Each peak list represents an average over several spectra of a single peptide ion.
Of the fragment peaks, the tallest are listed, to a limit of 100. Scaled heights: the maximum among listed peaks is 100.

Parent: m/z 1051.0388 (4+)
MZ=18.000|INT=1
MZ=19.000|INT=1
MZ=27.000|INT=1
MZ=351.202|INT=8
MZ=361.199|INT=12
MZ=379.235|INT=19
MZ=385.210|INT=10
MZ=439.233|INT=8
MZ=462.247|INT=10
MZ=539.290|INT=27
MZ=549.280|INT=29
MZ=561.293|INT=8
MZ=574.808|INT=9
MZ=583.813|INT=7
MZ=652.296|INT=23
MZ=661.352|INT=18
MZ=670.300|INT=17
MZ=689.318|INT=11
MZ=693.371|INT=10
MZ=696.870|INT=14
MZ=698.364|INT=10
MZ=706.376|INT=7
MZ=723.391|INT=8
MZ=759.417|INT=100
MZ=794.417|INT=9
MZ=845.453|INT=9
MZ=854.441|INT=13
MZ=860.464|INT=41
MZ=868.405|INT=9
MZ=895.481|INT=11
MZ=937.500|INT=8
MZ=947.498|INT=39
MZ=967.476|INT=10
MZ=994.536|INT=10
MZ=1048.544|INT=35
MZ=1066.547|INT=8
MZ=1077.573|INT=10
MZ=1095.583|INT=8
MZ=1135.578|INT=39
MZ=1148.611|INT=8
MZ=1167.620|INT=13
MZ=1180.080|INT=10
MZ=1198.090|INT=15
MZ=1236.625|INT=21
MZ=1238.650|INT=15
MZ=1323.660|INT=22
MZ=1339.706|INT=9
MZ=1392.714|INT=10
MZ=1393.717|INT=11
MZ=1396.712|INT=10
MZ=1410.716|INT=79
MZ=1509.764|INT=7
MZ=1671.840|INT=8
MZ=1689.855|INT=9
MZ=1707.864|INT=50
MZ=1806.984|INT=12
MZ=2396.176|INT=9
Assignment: MLPNNKPAATTVTAPVTVPTASTTEPTVSSTSTSTPISTWR
Match probability: 90%
Modified residues: none | Theoretical neutral mass: 4200.1260 Da | Order not shown by the fragments: M1-K6, P7-A9, T10-V12, A14-V18, P19-T27, V28-S29, P36-I37, W40-R41
What each peak is: 361.199 -> y2+, 385.210 -> int. PTVS, 439.233 -> int. LPNN, 462.247 -> y3+, 549.280 -> y4+, 561.293 -> b11-H2O++, 661.352 -> b13-H2O++, 696.870 -> b14-H2O++, 698.364 -> b6+, 759.417 -> y6+, 845.453 -> b17-H2O++, 860.464 -> y7+, 895.481 -> b18-NH3++, 937.500 -> b9+, 947.498 -> y8+, 994.536 -> b20-NH3++, 1048.544 -> y9+, 1135.578 -> y10+, 1198.090 -> y23++, 1236.625 -> y11+, 1238.650 -> b12+, 1323.660 -> y12+, 1339.706 -> b13+, 1393.717 -> b14-NH3+, 1509.764 -> y14+, 1806.984 -> b18+

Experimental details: Organism of origin: Escherichia coli. The data were collected using HCD fragmentation.